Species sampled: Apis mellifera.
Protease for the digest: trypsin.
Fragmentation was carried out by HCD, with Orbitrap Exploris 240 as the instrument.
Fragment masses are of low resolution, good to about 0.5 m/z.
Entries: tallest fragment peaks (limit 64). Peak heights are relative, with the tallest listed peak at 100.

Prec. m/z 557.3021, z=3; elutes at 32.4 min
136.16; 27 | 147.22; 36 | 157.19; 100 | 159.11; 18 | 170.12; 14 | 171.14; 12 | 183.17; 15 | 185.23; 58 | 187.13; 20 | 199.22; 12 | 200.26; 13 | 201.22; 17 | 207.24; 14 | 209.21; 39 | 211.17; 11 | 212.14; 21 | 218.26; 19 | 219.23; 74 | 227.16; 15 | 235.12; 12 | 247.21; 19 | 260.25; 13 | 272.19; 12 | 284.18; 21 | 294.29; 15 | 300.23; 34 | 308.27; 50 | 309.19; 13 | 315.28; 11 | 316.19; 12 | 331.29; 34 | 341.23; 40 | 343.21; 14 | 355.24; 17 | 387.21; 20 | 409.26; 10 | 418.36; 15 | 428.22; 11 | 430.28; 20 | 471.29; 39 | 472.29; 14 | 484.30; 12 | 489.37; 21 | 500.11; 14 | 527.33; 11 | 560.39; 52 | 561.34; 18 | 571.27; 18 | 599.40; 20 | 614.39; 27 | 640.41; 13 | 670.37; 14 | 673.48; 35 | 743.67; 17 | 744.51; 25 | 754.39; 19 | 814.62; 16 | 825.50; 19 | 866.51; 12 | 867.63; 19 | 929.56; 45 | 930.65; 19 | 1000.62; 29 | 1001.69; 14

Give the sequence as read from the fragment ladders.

Neutral mass 1668.884 Da (precursor m/z 557.3021, 3+).

y series (read from the C-terminus; start 19.018, water plus a proton):
y1 147.22: +128.20 = K/Q
y2 218.26: +71.04 = A
y3 331.29: +113.03 = L/I
y4 418.36: +87.07 = S
y5 489.37: +71.01 = A
y6 560.39: +71.02 = A
y7 673.48: +113.09 = L/I
y8 744.51: +71.03 = A
Last y -> MH+ (whole peptide): 925.38 = an unread stretch

The b ladder begins at 1.007 (a proton) and is read from the N-terminus:
b2 209.21: +208.20 = a gap (could be A + H, in either order)
b3 308.27: +99.06 = V
b4 471.29: +163.02 = Y
b 754.39: +283.10 = a gap (could be P + W, in either order)
b 825.50: +71.11 = A

Across the two ladders, b 825.50 to the complement of y 744.51: 100.89 = T

From these steps alone: {208.20}VY{283.10}ATALAASLA(K/Q). Read L as L or I.

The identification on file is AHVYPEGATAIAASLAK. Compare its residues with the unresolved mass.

208.20 Da is AH, whose residues add up to 208.096.
283.10 Da is PEG, whose residues add up to 283.117.
The whole peptide comes to 1668.884 Da, against 1668.884 measured.

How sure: 99%
Fragment ions: immonium Y (136.16) | y1 (147.22) | y2-NH3 (201.22) | b2 (209.21) | y2 (218.26) | b3 (308.27) | y3 (331.29) | y4 (418.36) | b4 (471.29) | y5 (489.37) | y6 (560.39) | y6 M+1 (561.34) | b14++ (670.37) | y7 (673.48) | y8 (744.51) | b7 (754.39) | b8 (825.50)